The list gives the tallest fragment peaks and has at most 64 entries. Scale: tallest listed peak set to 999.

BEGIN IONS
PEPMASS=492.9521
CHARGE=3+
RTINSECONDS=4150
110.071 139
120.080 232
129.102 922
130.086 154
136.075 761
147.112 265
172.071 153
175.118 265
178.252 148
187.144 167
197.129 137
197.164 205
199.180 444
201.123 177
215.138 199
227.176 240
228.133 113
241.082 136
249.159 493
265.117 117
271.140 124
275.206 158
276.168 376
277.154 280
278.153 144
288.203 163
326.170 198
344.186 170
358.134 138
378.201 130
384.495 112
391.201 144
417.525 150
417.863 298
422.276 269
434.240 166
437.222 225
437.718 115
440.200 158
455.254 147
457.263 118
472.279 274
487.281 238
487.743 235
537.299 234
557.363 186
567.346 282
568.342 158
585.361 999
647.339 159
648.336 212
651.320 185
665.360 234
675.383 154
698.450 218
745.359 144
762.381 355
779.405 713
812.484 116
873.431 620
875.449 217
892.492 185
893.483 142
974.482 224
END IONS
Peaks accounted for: 585.361 [b_5], 129.102 [y_1-H2O], 779.405 [y_6], 762.381 [y_6-NH3], 567.346 [b_5-H2O], 472.279 [b_4], 422.276 [y_3], 147.112 [y_1], 487.281 [p-NH3+++], 537.299 [y_4], 665.360 [y_5], 120.080 [imm. F], 698.450 [b_6], 875.449 [y_7-NH3], 648.336 [y_5-NH3], 557.363 [a_5], 892.492 [y_7], 647.339 [y_5-H2O], 275.206 [y_2], 568.342 [b_5-NH3], 130.086 [y_1-NH3], 455.254 [b_4-NH3], 358.134 [int(NQD)], 457.263 [int(LETL)], 812.484 [b_7]
ID: KLETLINQDFKK [almost certain, 99%]
Calculated mass: 1475.8348 Da | Matched intensity: 46% | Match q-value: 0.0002

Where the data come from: Sample details: organism: Saccharomyces cerevisiae. Cleavage enzyme: trypsin. The spectra were recorded with HCD fragmentation.